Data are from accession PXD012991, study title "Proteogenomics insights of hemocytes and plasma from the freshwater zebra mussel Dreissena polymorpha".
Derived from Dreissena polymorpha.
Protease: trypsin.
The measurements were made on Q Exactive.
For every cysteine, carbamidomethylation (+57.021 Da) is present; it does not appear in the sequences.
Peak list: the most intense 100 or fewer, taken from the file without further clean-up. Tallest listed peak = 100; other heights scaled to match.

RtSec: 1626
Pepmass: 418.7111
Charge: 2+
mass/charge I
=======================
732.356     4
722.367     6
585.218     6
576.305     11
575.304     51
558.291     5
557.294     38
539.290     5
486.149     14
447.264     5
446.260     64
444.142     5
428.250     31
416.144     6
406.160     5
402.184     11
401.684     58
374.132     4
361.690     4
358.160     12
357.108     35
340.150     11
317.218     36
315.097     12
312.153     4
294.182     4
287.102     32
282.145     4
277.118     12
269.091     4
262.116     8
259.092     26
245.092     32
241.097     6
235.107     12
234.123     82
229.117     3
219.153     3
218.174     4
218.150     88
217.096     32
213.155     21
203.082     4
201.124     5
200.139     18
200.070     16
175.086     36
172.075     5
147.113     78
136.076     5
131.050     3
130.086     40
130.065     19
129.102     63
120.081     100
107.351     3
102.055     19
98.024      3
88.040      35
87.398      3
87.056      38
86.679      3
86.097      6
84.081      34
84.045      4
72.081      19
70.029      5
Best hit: NFEEVAK, very high, 99%
Modified residues: none
Theoretical neutral mass: 835.4076 Da
Explained intensity: 69%
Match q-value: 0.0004
From protein: Protein disulfide-isomerase (DPMN_032325, A0A9D4M3R1)
Position in protein: 372-378
Organism: Dreissena polymorpha
Order not fixed by the main ion series: none
Ion assignments:
ion	m/z
imm(F)	120.081
y(2)	218.150
a(2)	234.123
y(1)	147.113
y(4)	446.260
y(1)-H2O	129.102
y(5)	575.304
y(1)-NH3	130.086
a(1)	87.056
y(5)-H2O	557.294
y(3)	317.218
imm(K-NH3)	84.081
b(2)-NH3	245.092
y(4)-H2O	428.250
EE internal	259.092
imm(V)	72.081
imm(E)	102.055
y(2)-H2O	200.139
FE internal	277.118
EEV internal	358.160
EEV-H2O internal	340.150
y(5) iso1	576.305
b(2)	262.116
y(6)	722.367
FEE internal	406.160
y(2)-NH3	201.124
y(4) iso1	447.264
b(3)-NH3	374.132
y(6)++	361.690
imm(E-H2O)	84.045
EV internal	229.117
y(2) iso1	219.153